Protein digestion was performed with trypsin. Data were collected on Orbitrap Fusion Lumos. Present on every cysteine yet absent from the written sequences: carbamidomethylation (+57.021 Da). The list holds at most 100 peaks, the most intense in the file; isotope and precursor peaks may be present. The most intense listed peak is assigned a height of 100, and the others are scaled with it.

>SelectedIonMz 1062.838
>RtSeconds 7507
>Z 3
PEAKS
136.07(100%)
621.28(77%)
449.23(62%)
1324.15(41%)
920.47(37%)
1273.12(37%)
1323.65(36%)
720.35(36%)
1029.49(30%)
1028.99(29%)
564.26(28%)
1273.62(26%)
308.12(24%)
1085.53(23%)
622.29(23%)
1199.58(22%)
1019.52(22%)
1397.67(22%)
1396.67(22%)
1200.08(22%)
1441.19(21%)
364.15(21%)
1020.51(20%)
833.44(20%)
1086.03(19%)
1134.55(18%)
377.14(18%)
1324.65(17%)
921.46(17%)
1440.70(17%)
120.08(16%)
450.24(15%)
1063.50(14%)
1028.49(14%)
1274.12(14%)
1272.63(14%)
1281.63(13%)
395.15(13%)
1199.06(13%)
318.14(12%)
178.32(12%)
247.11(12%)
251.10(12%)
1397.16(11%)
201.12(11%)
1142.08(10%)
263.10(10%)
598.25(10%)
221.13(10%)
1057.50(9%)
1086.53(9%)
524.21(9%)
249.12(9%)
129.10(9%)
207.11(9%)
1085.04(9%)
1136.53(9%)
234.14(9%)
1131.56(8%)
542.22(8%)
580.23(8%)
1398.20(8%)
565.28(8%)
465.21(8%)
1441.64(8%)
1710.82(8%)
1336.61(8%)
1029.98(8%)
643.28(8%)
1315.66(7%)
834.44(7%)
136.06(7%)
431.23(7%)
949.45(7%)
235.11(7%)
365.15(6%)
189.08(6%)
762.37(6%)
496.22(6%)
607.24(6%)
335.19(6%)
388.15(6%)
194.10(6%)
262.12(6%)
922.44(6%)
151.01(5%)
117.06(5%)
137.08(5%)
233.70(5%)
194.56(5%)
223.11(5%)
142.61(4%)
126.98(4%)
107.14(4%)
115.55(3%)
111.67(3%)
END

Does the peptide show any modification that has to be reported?
Yes: deamidation on N26.

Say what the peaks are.
y2 +SK: 234.14
y3 +T: 335.19
y5 +GG: 449.23
y6 +N(deam): 564.26
y7 +G: 621.28
y8 +V: 720.35
y9 +L: 833.44
y10 +S: 920.47
y11 +V: 1019.52
y12 +D: 1134.55
y13 +F: 1281.63
y15 2+ +KN: 762.37
y19 2+: 949.45
y21 2+ +GT: 1028.49
y22 2+ +I: 1085.04
y25 2+ +FDI: 1272.63
y27 2+ +FT: 1396.67
b3 +SGY: 308.12
b4 +S: 395.15
b5 +F: 542.22
b6 +T: 643.28
y1-H2O: 129.10
y5-H2O: 431.23
b4-H2O: 377.14
b5-H2O: 524.21
a2: 117.06
int(TS): 189.08
int(SL): 201.12
int(SF-CO): 207.11
int(FT-CO): 221.13
int(YS-CO): 223.11
int(SF): 235.11
int(FT): 249.12
int(YS): 251.10
int(NF): 262.12
int(FD): 263.10
int(TFD): 364.15
imm. F: 120.08
imm. Y: 136.07
imm. Y iso1: 137.08
int(TFD) iso1: 365.15
y5 iso1: 450.24
y7 iso1: 622.29
y9 iso1: 834.44
y10 iso1: 921.46
y11 iso1: 1020.51
y21 2+ iso1: 1028.99
y21 2+ iso2: 1029.49
y21 2+ iso3: 1029.98
y25 2+ iso1: 1273.12
y25 2+ iso2: 1273.62
y25 2+ iso3: 1274.12

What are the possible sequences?
SGYSFTFDIIGTSTADKNFDVSLVGN(deam)GGTSK (firm, 99%)

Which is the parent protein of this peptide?
Methanogen extracellular protein (TIGR04279 family) (HNP92_001025, A0A7J9S5Y7), residues 546 to 576.

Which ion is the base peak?
The peak at m/z 136.07 comes from imm. Y, that is, the immonium ion of tyrosine.